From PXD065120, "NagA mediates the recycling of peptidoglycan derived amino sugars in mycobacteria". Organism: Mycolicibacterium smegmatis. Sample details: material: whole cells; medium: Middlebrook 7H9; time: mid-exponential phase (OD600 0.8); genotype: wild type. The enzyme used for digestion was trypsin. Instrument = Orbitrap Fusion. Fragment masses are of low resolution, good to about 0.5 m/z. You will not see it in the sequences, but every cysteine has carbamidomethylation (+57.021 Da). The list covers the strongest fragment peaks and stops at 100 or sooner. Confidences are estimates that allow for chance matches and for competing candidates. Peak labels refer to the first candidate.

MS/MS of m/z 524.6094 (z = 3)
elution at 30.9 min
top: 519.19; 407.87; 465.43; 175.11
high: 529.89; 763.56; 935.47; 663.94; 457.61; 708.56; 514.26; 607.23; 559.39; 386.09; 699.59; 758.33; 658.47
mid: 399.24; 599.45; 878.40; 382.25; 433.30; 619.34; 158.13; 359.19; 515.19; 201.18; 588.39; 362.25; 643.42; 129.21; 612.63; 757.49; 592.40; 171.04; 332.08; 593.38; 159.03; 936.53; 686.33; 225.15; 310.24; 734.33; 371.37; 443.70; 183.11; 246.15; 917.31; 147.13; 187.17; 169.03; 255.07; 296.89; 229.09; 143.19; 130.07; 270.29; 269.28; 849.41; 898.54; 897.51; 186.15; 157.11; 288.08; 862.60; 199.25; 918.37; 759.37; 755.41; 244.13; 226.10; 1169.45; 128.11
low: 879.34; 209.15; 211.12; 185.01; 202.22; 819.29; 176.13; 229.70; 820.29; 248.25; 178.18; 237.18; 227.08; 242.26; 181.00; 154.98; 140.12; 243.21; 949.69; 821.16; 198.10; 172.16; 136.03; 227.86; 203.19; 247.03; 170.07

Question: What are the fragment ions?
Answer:
175.11 y1
246.15 y2
359.19 y3
559.39 y5
658.47 y6
407.87 y7++
465.43 y8++
529.89 y9++
708.56 y12++
270.29 b2
399.24 b3
514.26 b4
758.33 b6
457.61 b7++
362.25 b9+++
607.23 b10++
663.94 b11++
699.59 b12++
157.11 y1-H2O
158.13 y1-NH3
229.09 y2-NH3
382.25 b3-NH3
129.21 a1
242.26 a2
515.19 b4 M+1
759.37 b6 M+1

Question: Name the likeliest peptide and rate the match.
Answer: RIEDEDRVAELAR
Reliability: secure
Other candidates: nothing close

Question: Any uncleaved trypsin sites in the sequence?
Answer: 2 skipped, after R1 and R7.

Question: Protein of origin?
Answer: DNA repair protein RecN (recN, I7G3I8), residues 546 to 558.

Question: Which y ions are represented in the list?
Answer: y1, y2, y3, y5, y6, y7, y8, y9 and y12.

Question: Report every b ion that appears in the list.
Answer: b2, b3, b4, b6, b7, b9, b10, b11 and b12.